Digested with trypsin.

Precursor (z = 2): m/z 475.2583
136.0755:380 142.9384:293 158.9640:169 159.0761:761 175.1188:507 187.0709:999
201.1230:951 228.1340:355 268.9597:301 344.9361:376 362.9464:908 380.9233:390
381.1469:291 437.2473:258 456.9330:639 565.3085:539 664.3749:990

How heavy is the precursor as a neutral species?
Neutral mass = 2 × (m/z − 1.00728) = 948.502 Da.

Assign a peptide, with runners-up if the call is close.
DAVVQVYR
Confidence in the match: 0.99
Other possibilities: -

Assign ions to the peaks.
imm(Y) (136.0755), a2 (159.0761), y1 (175.1188), b2 (187.0709), internal-VQ (228.1340), y3 (437.2473), y4 (565.3085), y5 (664.3749)

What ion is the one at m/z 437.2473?
m/z 437.2473, ion y3, the last 3 residues (VYR), charge 1+.

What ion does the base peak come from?
The peak at m/z 187.0709 is assigned to b2, which represents the first 2 residues (DA), charge 1+.

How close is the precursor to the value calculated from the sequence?
-0.9 ppm, based on a calculated m/z of 475.2587.